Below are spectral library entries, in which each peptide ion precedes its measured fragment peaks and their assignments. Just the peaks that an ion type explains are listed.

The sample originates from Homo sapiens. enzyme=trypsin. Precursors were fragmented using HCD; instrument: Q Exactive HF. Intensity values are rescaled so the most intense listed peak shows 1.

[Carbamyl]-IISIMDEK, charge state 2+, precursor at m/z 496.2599
m/z=129.102, relInt=1.000, ion=a1+
m/z=130.086, relInt=0.057, ion=y1-NH3+
m/z=147.113, relInt=0.102, ion=y1+
m/z=157.097, relInt=0.609, ion=b1+
m/z=173.129, relInt=0.137, ion=internal IS-CO
m/z=201.123, relInt=0.268, ion=internal IS
m/z=245.077, relInt=0.038, ion=internal DE
m/z=247.075, relInt=0.073, ion=internal MD
m/z=258.145, relInt=0.230, ion=y2-H2O+
m/z=270.180, relInt=0.089, ion=b2+
m/z=276.155, relInt=0.295, ion=y2+
m/z=296.197, relInt=0.077, ion=internal ISI-H2O
m/z=314.208, relInt=0.038, ion=internal ISI
m/z=339.203, relInt=0.099, ion=b3-H2O+
m/z=360.157, relInt=0.034, ion=internal IMD
m/z=373.170, relInt=0.032, ion=y3-H2O+
m/z=376.117, relInt=0.067, ion=internal MDE
m/z=391.181, relInt=0.218, ion=y3+
m/z=447.193, relInt=0.045, ion=internal SIMD
m/z=504.210, relInt=0.030, ion=y4-H2O+
m/z=522.222, relInt=0.344, ion=y4+
m/z=635.305, relInt=0.142, ion=y5+
m/z=704.327, relInt=0.031, ion=y6-H2O+
m/z=722.338, relInt=0.720, ion=y6+
m/z=835.421, relInt=0.319, ion=y7+
Estimated probability: 0.90

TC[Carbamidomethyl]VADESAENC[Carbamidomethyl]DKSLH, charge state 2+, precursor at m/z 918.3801
m/z=156.077, relInt=0.611, ion=y1+
m/z=232.112, relInt=0.078, ion=internal C[Carbamidomethyl]V-CO
m/z=234.091, relInt=0.143, ion=a2+
m/z=260.106, relInt=0.073, ion=internal C[Carbamidomethyl]V
m/z=262.086, relInt=1.000, ion=b2+
m/z=269.161, relInt=0.078, ion=y2+
m/z=331.144, relInt=0.059, ion=internal C[Carbamidomethyl]VA
m/z=356.193, relInt=0.113, ion=y3+
m/z=361.154, relInt=0.361, ion=b3+
m/z=432.191, relInt=0.087, ion=b4+
m/z=446.174, relInt=0.041, ion=internal C[Carbamidomethyl]VAD
m/z=484.287, relInt=0.200, ion=y4+
m/z=547.218, relInt=0.079, ion=b5+
m/z=599.316, relInt=0.066, ion=y5+
m/z=738.305, relInt=0.048, ion=y13++
m/z=759.348, relInt=0.088, ion=y6+
m/z=787.840, relInt=0.058, ion=y14++
m/z=856.353, relInt=0.039, ion=y7-NH3+
m/z=873.387, relInt=0.165, ion=y7+
m/z=984.418, relInt=0.042, ion=y8-H2O+
m/z=1002.430, relInt=0.125, ion=y8+
m/z=1073.468, relInt=0.152, ion=y9+
m/z=1160.500, relInt=0.257, ion=y10+
m/z=1271.539, relInt=0.061, ion=y11-H2O+
m/z=1289.543, relInt=0.130, ion=y11+
m/z=1404.570, relInt=0.189, ion=y12+
m/z=1458.593, relInt=0.039, ion=y13-NH3+
m/z=1475.605, relInt=0.282, ion=y13+
m/z=1574.679, relInt=0.102, ion=y14+
m/z=1680.684, relInt=0.038, ion=b15+
Estimated probability: 0.99